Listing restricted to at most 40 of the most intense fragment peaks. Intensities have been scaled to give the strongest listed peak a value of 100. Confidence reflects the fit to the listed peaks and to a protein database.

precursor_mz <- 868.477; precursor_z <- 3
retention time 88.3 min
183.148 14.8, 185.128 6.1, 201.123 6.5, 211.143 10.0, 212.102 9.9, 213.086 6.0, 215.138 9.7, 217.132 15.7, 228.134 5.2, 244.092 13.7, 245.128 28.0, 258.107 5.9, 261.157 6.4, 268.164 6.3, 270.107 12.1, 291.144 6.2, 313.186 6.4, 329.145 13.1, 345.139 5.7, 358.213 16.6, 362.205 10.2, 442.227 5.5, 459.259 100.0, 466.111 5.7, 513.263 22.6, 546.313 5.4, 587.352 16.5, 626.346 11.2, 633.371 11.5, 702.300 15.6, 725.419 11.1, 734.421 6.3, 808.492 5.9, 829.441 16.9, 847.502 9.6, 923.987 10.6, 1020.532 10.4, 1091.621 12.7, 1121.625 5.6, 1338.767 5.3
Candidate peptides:
1) AIQEAIVGTSVVDQTPFLFKPPFV | 99%
Modified residues: none; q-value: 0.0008; Cleavage: one end was not made by the enzyme; Order taken from the database: A1-I2, G8-T15, P16-F17, P22-V24
Peak assignments:
y3+ 362.21
y4+ 459.26
y5+ 587.35
y6+ 734.42
y7+ 847.50
y9+ 1091.62
y9++ 546.31
b2+ 185.13
b3+ 313.19
b4+ 442.23
b5+ 513.26
b6+ 626.35
b7+ 725.42
int. PF-CO 217.13
int. DQ 244.09
int. PF 245.13
int. QE 258.11
int. FL 261.16
int. QEA 329.15
int. DQT 345.14
int. PFL 358.21
int. PFLFK 633.37

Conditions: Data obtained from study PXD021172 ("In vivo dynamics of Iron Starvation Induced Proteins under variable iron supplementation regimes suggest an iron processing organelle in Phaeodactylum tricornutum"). Sampled organism(s): Phaeodactylum tricornutum. The sample: material: cells. The peptides come from proteins digested with trypsin. Instrument for these spectra: Q Exactive Plus.